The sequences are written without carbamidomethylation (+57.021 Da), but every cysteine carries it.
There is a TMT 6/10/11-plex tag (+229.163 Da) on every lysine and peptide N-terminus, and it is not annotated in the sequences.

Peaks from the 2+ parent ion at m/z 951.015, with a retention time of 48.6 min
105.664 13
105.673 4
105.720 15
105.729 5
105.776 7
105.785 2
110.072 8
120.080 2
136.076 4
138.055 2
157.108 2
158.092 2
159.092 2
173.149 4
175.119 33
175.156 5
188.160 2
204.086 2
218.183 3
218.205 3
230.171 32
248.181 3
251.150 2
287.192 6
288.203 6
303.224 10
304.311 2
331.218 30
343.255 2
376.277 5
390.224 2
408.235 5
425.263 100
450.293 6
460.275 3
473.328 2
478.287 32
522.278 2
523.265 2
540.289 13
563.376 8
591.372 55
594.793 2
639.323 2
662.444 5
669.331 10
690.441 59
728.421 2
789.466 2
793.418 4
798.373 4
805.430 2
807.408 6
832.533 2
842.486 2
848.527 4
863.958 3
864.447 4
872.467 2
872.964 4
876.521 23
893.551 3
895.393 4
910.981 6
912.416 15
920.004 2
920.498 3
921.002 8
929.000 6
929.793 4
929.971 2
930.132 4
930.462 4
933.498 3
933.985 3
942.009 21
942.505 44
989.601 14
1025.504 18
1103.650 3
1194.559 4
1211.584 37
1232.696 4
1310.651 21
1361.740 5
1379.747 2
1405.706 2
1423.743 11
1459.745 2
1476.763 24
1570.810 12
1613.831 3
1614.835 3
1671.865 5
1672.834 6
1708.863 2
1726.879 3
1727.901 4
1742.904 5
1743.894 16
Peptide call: TFLVWINEEDHLR
Estimated confidence: near certain
Modified residues: only the fixed ones | Molecular formula: C85[13C]4H134N21[15N]O24 | Cleavages seen: 12 of 12 | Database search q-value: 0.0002 | Organism: Rattus norvegicus
Peak annotations:
- 175.119: y1
- 288.203: y2
- 425.263: y3
- 540.289: y4
- 669.331: y5
- 798.373: y6
- 912.416: y7
- 1025.504: y8
- 1211.584: y9
- 1310.651: y10
- 1423.743: y11
- 1570.810: y12
- 331.218: b1
- 478.287: b2
- 591.372: b3
- 690.441: b4
- 876.521: b5
- 989.601: b6
- 1103.650: b7
- 1232.696: b8
- 1361.740: b9
- 1476.763: b10
- 1613.831: b11
- 807.408: b11++
- 1726.879: b12
- 863.958: b12++
- 157.108: y1-H2O
- 158.092: y1-NH3
- 408.235: y3-NH3
- 522.278: y4-H2O
- 523.265: y4-NH3
- 895.393: y7-NH3
- 1194.559: y9-NH3
- 1405.706: y11-H2O
- 460.275: b2-H2O
- 1459.745: b10-NH3
- 303.224: a1
- 450.293: a2
- 563.376: a3
- 662.444: a4
- 848.527: a5
- 942.009: prec-H2O++
- 942.505: prec-NH3++
- 251.150: int(HL)
- 110.072: imm(H)
- 120.080: imm(F)
- 159.092: imm(W)
- 230.171: intact tag
- 1614.835: b11 isotope

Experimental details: The sample was sourced from Rattus norvegicus. Sample details: material: adenohypophysis; multiplexed conditions: negative control and GnRH (gonadorelin) treated. Protein cleavage by trypsin. The spectra come from Q Exactive HF, and fragmentation was by HCD.